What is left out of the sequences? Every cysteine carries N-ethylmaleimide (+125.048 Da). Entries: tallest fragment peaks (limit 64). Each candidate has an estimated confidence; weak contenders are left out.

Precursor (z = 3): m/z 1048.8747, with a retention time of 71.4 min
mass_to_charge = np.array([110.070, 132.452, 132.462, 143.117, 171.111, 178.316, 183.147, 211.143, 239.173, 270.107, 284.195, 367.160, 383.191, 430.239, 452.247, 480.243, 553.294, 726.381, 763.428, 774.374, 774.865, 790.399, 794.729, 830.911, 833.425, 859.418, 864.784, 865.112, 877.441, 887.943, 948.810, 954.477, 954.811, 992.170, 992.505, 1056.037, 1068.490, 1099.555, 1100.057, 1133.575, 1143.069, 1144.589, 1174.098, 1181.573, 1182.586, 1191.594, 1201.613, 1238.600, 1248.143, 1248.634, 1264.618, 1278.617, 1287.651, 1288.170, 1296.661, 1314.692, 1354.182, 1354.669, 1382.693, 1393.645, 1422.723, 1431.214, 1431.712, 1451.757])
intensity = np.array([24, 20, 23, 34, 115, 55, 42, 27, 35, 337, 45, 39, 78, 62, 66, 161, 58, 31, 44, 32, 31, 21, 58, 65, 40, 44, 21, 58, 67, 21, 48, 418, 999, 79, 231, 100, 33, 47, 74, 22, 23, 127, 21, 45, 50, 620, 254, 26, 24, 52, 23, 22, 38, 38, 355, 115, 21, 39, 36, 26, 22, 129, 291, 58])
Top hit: VALPGDPLPSSPSSSSTLHLGPGLSTSTAPASR [0.99]
PTMs: none
Chemical formula: C135H222N38O48
Intensity explained: 87%
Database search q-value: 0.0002
Residues whose order the peaks leave open: V1-A2, P12-L18, P22-L24, T26-A29, P30-R33
Peak labels:
110.070 → Imm-H
143.117 → a2
171.111 → b2
183.147 → int(LP-CO)
211.143 → int(LP)
270.107 → int(PGD)
284.195 → b3
367.160 → int(PGDP)
383.191 → int(LPGD)
430.239 → y4
480.243 → int(PGDPL)
553.294 → b6
726.381 → y15^2+
763.428 → b8
790.399 → y8
859.418 → y9-H2O
877.441 → y9
954.477 → y30^3+
954.811 → y30^3+ iso1
992.170 → y31^3+
992.505 → y31^3+ iso1
1056.037 → y22^2+
1099.555 → y23^2+
1100.057 → y23^2+ iso1
1143.069 → y24^2+
1144.589 → y12
1182.586 → y25-H2O^2+
1191.594 → y25^2+
1201.613 → y13
1248.143 → y26^2+
1248.634 → y26^2+ iso1
1287.651 → b14-H2O
1288.170 → y27-NH3^2+
1296.661 → y27^2+
1314.692 → y14
1354.182 → y28^2+
1382.693 → y29^2+
1422.723 → y30-NH3^2+
1431.214 → y30^2+
1431.712 → y30^2+ iso1
1451.757 → y15

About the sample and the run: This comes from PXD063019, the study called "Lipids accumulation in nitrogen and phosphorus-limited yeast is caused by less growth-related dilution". Species listed for the study: Yarrowia lipolytica and Rhodotorula toruloides. Sample details: strain: IFO0880; material: cells; method: label-free data-dependent acquisition, Orbitrap Fusion Lumos. Protease for the digest: trypsin. Fragmentation technique: HCD.